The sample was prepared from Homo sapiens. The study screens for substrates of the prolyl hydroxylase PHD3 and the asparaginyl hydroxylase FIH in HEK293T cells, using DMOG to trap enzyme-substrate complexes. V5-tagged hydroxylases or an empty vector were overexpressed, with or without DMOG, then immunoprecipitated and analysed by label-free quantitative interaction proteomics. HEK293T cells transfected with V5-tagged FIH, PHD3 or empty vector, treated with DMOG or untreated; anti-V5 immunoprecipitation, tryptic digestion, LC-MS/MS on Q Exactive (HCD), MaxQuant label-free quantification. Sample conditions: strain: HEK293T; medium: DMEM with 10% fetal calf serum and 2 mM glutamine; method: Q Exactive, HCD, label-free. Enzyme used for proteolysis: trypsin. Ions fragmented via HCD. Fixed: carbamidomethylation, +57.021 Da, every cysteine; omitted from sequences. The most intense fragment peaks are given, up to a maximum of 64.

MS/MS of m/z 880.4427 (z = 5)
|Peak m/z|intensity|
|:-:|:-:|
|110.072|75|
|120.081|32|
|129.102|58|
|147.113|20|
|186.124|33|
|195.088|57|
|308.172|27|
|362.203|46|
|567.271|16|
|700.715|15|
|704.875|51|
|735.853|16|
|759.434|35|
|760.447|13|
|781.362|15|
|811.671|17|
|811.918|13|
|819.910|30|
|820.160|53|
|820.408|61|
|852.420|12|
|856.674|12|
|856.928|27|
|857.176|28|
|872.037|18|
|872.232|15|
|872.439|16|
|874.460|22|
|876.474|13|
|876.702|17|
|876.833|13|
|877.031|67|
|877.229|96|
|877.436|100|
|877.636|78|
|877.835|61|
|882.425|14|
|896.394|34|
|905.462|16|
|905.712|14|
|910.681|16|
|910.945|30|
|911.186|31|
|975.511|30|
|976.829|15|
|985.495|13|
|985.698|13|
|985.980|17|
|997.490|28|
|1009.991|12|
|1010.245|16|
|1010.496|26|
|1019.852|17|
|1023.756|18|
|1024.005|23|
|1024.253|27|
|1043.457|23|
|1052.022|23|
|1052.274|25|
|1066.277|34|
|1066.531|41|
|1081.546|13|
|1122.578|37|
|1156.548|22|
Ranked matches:
1. HGICVVDDFLGKETGQQIGDEVRALHDTGKFTDGQLVSQK	0.90
PTMs: only the fixed ones
Precursor mass error: +1.4 ppm
Cleavages seen: 17 of 39
Matched peaks: 110.07 = immonium H; 120.08 = immonium F; 129.10 = y1-H2O; 147.11 = y1; 195.09 = b2; 308.17 = b3; 362.20 = y3; 567.27 = b5; 700.72 = y19^3; 704.88 = y13^2; 735.85 = b13^2; 759.43 = y7; 781.36 = b7; 874.46 = y8; 876.83 = p-H2O^5; 877.03 = p-NH3^5; 877.23 = p-NH3^5 isotope; 877.44 = p-NH3^5 2nd isotope; 877.64 = p-NH3^5 3rd isotope; 896.39 = b8; 975.51 = y9; 976.83 = y27^3; 997.49 = b27^3; 1019.85 = y28^3; 1043.46 = b9; 1081.55 = y30^3; 1122.58 = y10; 1156.55 = b10